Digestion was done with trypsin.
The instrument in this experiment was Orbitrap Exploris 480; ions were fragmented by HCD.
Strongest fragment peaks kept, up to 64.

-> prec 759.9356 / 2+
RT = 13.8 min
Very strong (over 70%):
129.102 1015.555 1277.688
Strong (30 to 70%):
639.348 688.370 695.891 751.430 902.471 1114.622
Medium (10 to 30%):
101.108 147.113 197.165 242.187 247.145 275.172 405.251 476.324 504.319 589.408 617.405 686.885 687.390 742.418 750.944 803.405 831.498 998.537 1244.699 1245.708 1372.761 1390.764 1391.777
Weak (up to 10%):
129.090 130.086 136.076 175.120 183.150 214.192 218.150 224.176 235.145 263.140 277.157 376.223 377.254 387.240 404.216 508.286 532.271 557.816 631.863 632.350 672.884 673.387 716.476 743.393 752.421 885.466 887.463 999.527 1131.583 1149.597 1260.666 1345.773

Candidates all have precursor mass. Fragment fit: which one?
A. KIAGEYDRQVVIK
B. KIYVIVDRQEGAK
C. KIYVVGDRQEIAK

Best fit: B
Matched b and y ions stand at 8 for A, 25 for B and 15 for C.

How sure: 99%
Fragment matches: 147.113 -> y1 | 218.150 -> y2 | 275.172 -> y3 | 404.216 -> y4 | 532.271 -> y5 | 688.370 -> y6 | 803.405 -> y7 | 902.471 -> y8 | 1015.555 -> y9 | 508.286 -> y9²⁺ | 1114.622 -> y10 | 557.816 -> y10²⁺ | 1277.688 -> y11 | 639.348 -> y11²⁺ | 1390.764 -> y12 | 695.891 -> y12²⁺ | 242.187 -> b2 | 405.251 -> b3 | 504.319 -> b4 | 617.405 -> b5 | 716.476 -> b6 | 831.498 -> b7 | 1244.699 -> b10 | 1372.761 -> b12 | 686.885 -> b12²⁺ | 129.102 -> y1-H2O | 130.086 -> y1-NH3 | 998.537 -> y9-NH3 | 1260.666 -> y11-NH3 | 224.176 -> b2-H2O | 387.240 -> b3-H2O | 101.108 -> a1 | 214.192 -> a2 | 377.254 -> a3 | 476.324 -> a4 | 589.408 -> a5 | 751.430 -> p-NH3²⁺ | 235.145 -> internal YV-CO | 263.140 -> internal YV | 277.157 -> internal IY | 376.223 -> internal IYV | 136.076 -> imm(Y) | 687.390 -> b12²⁺ M+1 | 1245.708 -> b10 M+1 | 1391.777 -> y12 M+1